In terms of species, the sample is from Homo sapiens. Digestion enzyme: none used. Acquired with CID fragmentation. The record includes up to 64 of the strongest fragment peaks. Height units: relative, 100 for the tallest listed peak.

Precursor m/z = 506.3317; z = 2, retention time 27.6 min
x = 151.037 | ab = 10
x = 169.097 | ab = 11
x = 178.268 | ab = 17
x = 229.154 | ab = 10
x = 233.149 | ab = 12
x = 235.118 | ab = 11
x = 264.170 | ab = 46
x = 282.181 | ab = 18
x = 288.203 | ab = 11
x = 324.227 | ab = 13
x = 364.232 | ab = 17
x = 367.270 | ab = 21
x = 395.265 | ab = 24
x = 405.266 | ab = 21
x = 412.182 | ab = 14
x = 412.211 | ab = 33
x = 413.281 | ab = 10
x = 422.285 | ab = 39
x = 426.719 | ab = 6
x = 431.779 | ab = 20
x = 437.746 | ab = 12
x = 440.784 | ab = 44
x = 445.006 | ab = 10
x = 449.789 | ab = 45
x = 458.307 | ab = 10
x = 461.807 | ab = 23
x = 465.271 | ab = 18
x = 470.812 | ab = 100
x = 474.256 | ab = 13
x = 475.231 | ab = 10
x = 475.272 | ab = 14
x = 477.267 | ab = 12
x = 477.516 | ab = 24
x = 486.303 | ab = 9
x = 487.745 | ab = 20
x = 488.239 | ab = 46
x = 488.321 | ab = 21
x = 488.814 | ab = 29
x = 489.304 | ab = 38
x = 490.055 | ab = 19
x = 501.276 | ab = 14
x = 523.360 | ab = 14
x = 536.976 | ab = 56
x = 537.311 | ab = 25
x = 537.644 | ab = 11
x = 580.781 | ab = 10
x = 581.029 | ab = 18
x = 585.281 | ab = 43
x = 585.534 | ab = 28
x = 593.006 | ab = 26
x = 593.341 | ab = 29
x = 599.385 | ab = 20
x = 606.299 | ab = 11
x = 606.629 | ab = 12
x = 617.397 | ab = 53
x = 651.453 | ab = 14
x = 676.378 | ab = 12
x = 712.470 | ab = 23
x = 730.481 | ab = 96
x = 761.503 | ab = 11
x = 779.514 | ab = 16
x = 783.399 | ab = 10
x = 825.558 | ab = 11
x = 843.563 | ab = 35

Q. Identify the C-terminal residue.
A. Leucine or isoleucine, symbol L/I.

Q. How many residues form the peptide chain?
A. The peptide has 9 residues.

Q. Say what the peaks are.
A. [(233.149, "y2"), (489.304, "y4"), (617.397, "y5"), (730.481, "y6"), (843.563, "y7"), (422.285, "y7 2+"), (470.812, "y8 2+"), (169.097, "b2"), (282.181, "b3"), (395.265, "b4"), (523.360, "b5"), (651.453, "b6"), (779.514, "b7"), (440.784, "b8 2+"), (599.385, "y5-H2O"), (712.470, "y6-H2O"), (825.558, "y7-H2O"), (413.281, "y7-H2O 2+"), (461.807, "y8-H2O 2+"), (264.170, "b3-H2O"), (761.503, "b7-H2O"), (431.779, "b8-H2O 2+"), (367.270, "a4"), (324.227, "int(PLL)"), (486.303, "int(KKQT)")]

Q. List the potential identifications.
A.
* APLLKKQTL [secure]

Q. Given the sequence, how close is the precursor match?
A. Theory gives m/z 506.3317; the error is then 0.0 ppm.

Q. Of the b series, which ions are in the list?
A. b2, b3, b4, b5, b6, b7 and b8.

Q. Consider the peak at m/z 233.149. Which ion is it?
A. m/z 233.149 is y2: the last 2 residues (TL), charge 1+.

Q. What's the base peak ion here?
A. m/z 470.812 is labelled y8 2+, which refers to the last 8 residues (PLLKKQTL), charge 2+.